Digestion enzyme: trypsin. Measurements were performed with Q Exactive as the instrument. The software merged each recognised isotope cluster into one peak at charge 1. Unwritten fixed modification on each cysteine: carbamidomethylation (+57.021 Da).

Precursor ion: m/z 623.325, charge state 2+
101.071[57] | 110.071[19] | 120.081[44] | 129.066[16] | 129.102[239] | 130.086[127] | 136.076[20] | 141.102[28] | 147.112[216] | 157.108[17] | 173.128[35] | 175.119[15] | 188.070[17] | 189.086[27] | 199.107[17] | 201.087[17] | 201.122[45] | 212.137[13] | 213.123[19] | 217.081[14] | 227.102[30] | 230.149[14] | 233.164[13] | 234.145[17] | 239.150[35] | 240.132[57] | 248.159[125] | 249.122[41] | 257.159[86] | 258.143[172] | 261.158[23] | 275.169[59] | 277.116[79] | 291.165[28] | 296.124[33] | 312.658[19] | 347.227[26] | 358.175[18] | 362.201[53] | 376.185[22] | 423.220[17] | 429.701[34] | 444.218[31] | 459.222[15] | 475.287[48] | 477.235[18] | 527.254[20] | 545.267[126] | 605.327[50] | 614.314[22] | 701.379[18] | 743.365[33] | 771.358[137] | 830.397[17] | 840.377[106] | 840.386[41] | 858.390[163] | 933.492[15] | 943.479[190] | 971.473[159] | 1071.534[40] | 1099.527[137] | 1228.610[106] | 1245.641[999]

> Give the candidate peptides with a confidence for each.
  RGTETPESLQK - confident, 99%

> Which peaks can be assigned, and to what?
1245.641 (precursor), 129.102 (y1-H2O), 147.112 (y1), 943.479 (a9), 258.143 (y2-NH3), 858.390 (b8), 971.473 (b9), 771.358 (b7), 1099.527 (b10), 130.086 (y1-NH3), 545.267 (b5), 257.159 (y2-H2O), 275.169 (y2), 101.071 (immonium Q), 475.287 (y4), 840.386 (b8-H2O), 1071.534 (y10-H2O), 429.701 (b8++), 743.365 (a7), 444.218 (b4), 614.314 (precursor-H2O++), 527.254 (b5-H2O), 312.658 (b6-H2O++), 477.235 (b9-H2O++), 701.379 (y6), 830.397 (a8)

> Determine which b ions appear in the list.
b4, b5, b7, b8, b9 and b10.

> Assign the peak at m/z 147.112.
The annotation at m/z 147.112 is y1, which stands for the last residue (K), charge 1+.

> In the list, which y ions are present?
y1, y2, y4 and y6.

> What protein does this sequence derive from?
Guanylate kinase (DASC09_057330, A0AAV5QUI8, Saccharomycopsis crataegensis), residues 139 to 149.